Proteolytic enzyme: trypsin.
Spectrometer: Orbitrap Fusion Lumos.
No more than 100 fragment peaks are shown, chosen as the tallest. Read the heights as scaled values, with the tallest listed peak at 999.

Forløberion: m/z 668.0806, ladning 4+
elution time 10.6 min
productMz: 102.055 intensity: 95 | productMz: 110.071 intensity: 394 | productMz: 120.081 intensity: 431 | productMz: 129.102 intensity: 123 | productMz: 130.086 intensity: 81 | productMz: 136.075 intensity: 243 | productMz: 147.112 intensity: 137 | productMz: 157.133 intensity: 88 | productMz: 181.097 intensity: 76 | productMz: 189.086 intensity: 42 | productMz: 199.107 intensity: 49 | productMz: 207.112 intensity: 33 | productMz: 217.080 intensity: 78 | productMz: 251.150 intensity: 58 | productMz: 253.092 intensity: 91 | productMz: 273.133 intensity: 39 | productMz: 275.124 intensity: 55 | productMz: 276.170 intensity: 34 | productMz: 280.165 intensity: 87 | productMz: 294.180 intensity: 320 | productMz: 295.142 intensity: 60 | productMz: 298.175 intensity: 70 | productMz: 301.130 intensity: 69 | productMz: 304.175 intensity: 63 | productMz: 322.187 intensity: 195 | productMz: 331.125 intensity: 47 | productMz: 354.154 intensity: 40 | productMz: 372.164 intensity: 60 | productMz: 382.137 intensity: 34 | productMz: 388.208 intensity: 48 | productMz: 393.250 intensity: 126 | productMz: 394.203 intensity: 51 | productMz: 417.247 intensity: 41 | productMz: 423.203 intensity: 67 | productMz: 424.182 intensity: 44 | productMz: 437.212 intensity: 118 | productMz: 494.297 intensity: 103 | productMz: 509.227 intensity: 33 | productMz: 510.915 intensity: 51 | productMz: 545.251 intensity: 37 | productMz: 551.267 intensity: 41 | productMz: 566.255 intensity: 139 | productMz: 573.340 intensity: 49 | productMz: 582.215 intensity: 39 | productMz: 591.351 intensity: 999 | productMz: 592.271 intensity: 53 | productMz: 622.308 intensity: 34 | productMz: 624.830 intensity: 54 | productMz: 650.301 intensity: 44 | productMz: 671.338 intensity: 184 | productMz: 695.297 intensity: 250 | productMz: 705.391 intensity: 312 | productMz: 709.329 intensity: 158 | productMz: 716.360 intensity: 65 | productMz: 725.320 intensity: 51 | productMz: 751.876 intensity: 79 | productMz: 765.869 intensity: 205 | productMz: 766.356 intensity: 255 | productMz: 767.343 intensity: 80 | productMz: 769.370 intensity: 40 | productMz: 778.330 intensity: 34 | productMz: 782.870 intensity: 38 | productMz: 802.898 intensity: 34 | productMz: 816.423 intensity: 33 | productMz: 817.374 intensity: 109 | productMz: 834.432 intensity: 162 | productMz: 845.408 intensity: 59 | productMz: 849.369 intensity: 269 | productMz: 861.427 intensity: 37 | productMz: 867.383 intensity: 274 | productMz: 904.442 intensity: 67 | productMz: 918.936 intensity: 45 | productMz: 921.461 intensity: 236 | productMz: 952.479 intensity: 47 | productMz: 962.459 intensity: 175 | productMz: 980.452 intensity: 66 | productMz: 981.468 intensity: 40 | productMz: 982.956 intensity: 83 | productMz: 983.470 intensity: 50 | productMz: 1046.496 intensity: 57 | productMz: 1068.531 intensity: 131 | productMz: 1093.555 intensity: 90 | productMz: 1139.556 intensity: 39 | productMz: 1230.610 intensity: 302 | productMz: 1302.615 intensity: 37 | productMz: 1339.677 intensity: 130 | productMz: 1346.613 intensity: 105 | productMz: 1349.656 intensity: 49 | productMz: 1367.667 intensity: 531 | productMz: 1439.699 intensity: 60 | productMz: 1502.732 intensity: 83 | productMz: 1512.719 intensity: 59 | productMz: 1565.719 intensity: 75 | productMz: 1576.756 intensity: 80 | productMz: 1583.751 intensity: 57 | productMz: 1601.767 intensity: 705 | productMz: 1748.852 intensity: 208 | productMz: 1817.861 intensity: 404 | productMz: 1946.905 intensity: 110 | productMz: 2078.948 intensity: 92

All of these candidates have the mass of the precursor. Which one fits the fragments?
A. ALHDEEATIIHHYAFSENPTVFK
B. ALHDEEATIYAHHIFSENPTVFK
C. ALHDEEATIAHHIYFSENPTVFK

A = ALHDEEATIIHHYAFSENPTVFK. Matches among the b and y ions: 26 for A, 21 for B and 21 for C.

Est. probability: 99%
Annotation:
102.055 imm(E)
110.071 imm(H)
120.081 imm(F)
129.102 y1-18
130.086 y1-17
136.075 imm(Y)
147.112 y1
157.133 a2
181.097 int PT-18
189.086 int SE-28
199.107 int PT
217.080 int SE
251.150 int LH
253.092 int HD
273.133 int HY-28
275.124 int HH
276.170 y2-18
280.165 int PTV-18
294.180 y2
298.175 int PTV
301.130 int HY
304.175 b3-18
322.187 b3
331.125 int SEN
372.164 int HYA
382.137 int HDE
388.208 int IHH
393.250 y3
437.212 b4
494.297 y4
509.227 int HHYA
510.915 b13^3
551.267 int IHHY
566.255 b5
573.340 y5-18
591.351 y5
695.297 b6
705.391 y6
765.869 b13^2
816.423 y7-18
834.432 y7
849.369 b8-18
867.383 b8
904.442 y8-17
921.461 y8
952.479 y16^2
962.459 b9-18
982.956 b17^2
1068.531 y9
1093.555 b10
1230.610 b11
1339.677 a12
1349.656 b12-18
1367.667 b12
1439.699 y12
1512.719 b13-18
1576.756 y13
1583.751 b14-18
1601.767 b14
1748.852 b15
1817.861 b16-18
1946.905 b17-18
2078.948 b18